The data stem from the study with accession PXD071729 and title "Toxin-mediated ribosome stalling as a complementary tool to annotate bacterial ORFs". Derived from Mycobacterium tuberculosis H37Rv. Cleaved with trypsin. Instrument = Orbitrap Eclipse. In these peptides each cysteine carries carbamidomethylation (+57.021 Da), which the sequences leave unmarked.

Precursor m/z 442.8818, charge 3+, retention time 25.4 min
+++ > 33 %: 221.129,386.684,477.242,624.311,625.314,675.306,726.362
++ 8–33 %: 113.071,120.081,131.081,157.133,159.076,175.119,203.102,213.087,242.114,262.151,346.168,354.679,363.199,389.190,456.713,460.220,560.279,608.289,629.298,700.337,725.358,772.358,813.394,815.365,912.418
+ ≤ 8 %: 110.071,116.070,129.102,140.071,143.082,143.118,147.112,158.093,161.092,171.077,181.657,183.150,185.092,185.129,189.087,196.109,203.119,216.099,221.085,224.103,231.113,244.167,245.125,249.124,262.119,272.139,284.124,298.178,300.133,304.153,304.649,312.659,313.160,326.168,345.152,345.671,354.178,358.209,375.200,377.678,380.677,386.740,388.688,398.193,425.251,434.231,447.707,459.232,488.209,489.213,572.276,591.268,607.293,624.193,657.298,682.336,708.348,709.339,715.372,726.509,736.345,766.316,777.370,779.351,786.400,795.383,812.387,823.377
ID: AITEPDAGSNSHK, 0.80
Annotation:
mz,ion
157.133,a2
456.713,y9²⁺
912.418,y9
700.337,y7
815.365,y8
629.298,y6
354.178,y3-NH3
110.071,immonium H
185.129,b2
447.707,y9-H2O²⁺
129.102,y1-H2O
572.276,y5
147.112,y1